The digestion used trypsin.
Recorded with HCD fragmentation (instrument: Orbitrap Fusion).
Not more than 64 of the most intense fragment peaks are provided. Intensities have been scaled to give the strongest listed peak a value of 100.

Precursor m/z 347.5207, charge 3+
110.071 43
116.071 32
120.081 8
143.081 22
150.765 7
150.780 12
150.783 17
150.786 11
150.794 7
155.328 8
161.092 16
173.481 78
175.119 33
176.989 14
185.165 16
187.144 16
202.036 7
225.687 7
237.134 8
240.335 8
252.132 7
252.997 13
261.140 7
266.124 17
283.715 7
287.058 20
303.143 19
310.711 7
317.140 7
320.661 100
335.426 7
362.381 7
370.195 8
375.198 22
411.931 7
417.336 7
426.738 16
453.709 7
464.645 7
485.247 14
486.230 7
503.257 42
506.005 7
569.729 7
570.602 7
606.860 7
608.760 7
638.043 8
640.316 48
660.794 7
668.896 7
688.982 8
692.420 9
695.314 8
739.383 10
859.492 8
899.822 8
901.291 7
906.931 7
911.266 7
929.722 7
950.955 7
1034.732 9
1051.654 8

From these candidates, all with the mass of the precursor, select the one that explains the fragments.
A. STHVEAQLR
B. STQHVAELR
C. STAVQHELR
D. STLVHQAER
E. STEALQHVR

D = STLVHQAER. Match counts for b and y ions: 2 for A, 3 for B, 2 for C, 9 for D and 2 for E.

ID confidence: 0.99
Fragment annotation: 110.071 = immonium H, 161.092 = a2, 175.119 = y1, 252.132 = y4(2+), 320.661 = y5(2+), 370.195 = y6(2+), 375.198 = y3, 426.738 = y7(2+), 485.247 = y4-H2O, 486.230 = y4-NH3, 503.257 = y4, 640.316 = y5, 739.383 = y6